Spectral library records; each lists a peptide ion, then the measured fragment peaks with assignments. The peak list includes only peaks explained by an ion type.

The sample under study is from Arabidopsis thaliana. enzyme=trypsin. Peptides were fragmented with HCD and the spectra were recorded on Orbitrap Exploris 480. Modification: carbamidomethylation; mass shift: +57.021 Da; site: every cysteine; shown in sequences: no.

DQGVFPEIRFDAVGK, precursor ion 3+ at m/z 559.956
BEGIN PEAKS
120.079|100 (Imm-F)
129.100|38 (y_1-H2O)
204.131|35 (y_2)
566.301|35 (y_10 2+)
1131.588|26 (y_10)
244.089|22 (b_2)
640.338|15 (y_11 2+ iso1)
301.109|13 (b_3)
227.062|12 (b_2-NH3)
147.111|12 (y_1)
639.836|11 (y_11 2+)
186.122|9 (y_2-H2O)
284.084|7 (b_3-NH3)
303.200|7 (y_3)
END PEAKS
Est. probability: 0.99